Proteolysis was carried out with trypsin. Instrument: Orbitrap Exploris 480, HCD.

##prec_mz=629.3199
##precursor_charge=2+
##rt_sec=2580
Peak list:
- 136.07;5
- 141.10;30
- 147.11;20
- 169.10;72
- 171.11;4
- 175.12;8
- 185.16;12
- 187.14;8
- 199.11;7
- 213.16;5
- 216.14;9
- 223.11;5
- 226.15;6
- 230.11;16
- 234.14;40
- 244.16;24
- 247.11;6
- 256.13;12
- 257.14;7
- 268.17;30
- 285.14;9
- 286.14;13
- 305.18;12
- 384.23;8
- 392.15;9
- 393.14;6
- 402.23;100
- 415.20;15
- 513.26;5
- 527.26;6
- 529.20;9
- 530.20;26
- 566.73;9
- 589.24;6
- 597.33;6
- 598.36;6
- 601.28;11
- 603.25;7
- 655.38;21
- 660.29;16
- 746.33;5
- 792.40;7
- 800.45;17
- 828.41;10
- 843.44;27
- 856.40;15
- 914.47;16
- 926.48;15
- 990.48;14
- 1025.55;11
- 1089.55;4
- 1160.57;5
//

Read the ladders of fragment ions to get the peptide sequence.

Precursor at m/z 629.3199 and 2+, hence neutral mass 1256.625 Da.

y series read C-terminus first; origin at water plus a proton (19.018):
y1 147.11: +128.09 = K
y2 234.14: +87.03 = S
y3 305.18: +71.04 = A
y4 402.23: +97.05 = P
y6 598.36: +196.13 = perhaps P + V (order unknown)
y7 655.38: +57.02 = G
y9 843.44: +188.06 = perhaps G + M, or S + T (order unknown)
y10 990.48: +147.04 = M(+15.99)
y11 1089.55: +99.07 = V
y12 1160.57: +71.02 = A
Remainder from the last y ion to MH+: 97.06 = P

b series, reading in from the N-terminus, initial value a proton (1.007):
b2 169.10: +168.09 = perhaps A + P (order unknown)
b3 268.17: +99.07 = V
b4 415.20: +147.03 = M(+15.99)
b6 603.25: +188.05 = perhaps G + M (order unknown)
b7 660.29: +57.04 = G
b9 856.40: +196.11 = perhaps P + V (order unknown)

Combined: PAVM[Oxidation]<188.05>G<196.11>PASK. These steps give only the mass of each gap.

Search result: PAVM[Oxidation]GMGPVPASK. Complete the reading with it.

Gap 188.05 -> GM (188.062)
Gap 196.11 -> PV (196.121)
The whole peptide comes to 1256.626 Da, against 1256.625 measured.

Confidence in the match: very strong, 99%
Ion assignments:
402.23,y4
169.10,b2
234.14,y2
268.17,b3
141.10,a2
843.44,y9
655.38,y7
147.11,y1
660.29,b7
856.40,b9
926.48,y10-CH4SO
415.20,b4
990.48,y10
305.18,y3
256.13,int(PAS)
1025.55,y11-CH4SO
828.41,a9
216.14,y2-H2O
384.23,y4-H2O
603.25,b6
792.40,b9-CH4SO
598.36,y6
247.11,int(VM[Oxidation])
1160.57,y12
1089.55,y11
171.11,int(AV)